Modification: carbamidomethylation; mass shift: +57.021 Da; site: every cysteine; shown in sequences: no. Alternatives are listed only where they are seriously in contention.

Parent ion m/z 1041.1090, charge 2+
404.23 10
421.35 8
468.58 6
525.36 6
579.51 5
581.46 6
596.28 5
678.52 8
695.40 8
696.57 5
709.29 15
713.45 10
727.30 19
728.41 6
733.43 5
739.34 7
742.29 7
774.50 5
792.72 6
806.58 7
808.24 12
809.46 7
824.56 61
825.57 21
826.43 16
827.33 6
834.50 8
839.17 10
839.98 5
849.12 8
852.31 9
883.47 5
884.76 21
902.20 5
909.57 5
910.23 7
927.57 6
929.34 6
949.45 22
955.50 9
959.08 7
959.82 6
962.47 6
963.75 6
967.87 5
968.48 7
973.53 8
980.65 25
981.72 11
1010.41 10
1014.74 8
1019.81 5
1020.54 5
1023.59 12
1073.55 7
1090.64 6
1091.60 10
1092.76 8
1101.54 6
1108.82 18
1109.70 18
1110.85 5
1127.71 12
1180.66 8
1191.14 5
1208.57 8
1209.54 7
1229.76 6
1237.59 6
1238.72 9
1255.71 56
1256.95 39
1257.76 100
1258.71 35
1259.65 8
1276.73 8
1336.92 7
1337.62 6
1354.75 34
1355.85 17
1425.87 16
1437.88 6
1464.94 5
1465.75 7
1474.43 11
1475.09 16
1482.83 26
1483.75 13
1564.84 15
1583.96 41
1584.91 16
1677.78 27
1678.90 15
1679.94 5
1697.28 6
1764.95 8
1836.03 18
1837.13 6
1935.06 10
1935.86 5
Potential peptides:
#1 ALEALTGAVFQRPPLISAVK: 99%
Mods: none
Molecular formula: C96H161N25O26
Calculated monoisotopic mass: 2080.2045 Da
Precursor mass error: -0.5 ppm
Intensity explained: 59%
Backbone bonds with an ion: 15 of 19
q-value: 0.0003
Measured neutral mass: 2080.203 Da
Residues the ladder does not order: A1-E3, P13-L15
Fragment ions:
y4	404.23
b8-H2O	709.29
y13++	713.45
b8	727.30
b8 iso1	728.41
y8-H2O	806.58
y8	824.56
y8 iso1	825.57
b9	826.43
b9 iso1	827.33
y16++	849.12
y17++	884.76
b10-H2O	955.50
b10	973.53
y9	980.65
y9 iso1	981.72
a11	1073.55
y10-H2O	1090.64
y10-NH3	1091.60
y10-NH3 iso1	1092.76
b11	1101.54
y10	1108.82
a12	1229.76
y11-NH3	1238.72
y11	1255.71
b12	1257.76
b12 iso1	1258.71
b13-NH3	1337.62
y12 or b13	1354.75
y13	1425.87
y14-H2O	1464.94
y14-NH3	1465.75
y14	1482.83
y14 iso1	1483.75
b15	1564.84
y15	1583.96
y15 iso1	1584.91
b17	1764.95
b18	1836.03
b18 iso1	1837.13
b19	1935.06

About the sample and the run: Sample: Oryza sativa. The sample: material: undifferentiated cultured cells; extract: tryptic digest. Enzyme: trypsin. The spectra were recorded on LTQ Orbitrap. Fragments were measured at unit resolution, so match them within 0.5 m/z.